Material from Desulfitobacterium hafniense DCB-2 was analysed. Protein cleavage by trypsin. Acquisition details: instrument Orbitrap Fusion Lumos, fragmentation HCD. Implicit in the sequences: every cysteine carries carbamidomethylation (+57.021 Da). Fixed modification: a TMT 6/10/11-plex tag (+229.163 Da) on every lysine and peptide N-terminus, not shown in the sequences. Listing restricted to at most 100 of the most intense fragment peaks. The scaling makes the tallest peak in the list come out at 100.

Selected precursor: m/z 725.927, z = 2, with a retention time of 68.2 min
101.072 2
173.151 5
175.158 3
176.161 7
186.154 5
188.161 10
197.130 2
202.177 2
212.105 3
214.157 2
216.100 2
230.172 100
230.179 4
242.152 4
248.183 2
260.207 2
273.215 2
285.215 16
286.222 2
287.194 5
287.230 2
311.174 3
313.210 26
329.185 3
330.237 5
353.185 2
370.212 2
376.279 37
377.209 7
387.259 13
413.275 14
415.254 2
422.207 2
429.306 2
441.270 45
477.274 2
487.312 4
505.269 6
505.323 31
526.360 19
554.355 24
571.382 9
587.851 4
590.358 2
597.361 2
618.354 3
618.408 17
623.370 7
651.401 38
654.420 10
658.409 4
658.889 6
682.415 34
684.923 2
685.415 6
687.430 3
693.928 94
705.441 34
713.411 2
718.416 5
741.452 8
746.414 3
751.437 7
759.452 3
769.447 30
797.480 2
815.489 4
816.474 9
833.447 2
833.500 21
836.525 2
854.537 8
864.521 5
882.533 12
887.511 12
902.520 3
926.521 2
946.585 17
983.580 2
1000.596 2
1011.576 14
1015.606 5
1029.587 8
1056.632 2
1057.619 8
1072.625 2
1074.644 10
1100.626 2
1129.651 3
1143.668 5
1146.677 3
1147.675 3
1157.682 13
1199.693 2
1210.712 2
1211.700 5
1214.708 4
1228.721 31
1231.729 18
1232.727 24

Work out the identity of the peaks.
- 101.072: imm(Q)
- 230.172: cleaved tag
- 311.174: int(LQS-H2O)
- 329.185: int(LQS)
- 370.212: int(QLQ)
- 376.279: y1
- 377.209: b1
- 441.270: b2-CH4SO
- 477.274: a2
- 487.312: y2-H2O
- 505.269: b2
- 505.323: y2
- 554.355: b3-CH4SO
- 590.358: a3
- 618.354: b3
- 618.408: y3
- 682.415: b4-CH4SO
- 687.430: y4-H2O
- 693.928: precursor-CH4SO++
- 705.441: y4
- 718.416: a4
- 746.414: b4
- 769.447: b5-CH4SO
- 815.489: y5-H2O
- 816.474: y5-NH3
- 833.447: b5
- 833.500: y5
- 882.533: b6-CH4SO
- 946.585: y6
- 1011.576: b7-CH4SO
- 1056.632: y7-H2O
- 1057.619: y7-NH3
- 1074.644: y7

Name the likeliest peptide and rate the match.
M(+15.99)QLQSIEK, probability 0.99

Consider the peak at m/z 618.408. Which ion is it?
The ion at m/z 618.408 is y3, corresponding to the last 3 residues (IEK), charge 1+.

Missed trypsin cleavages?
Zero missed sites.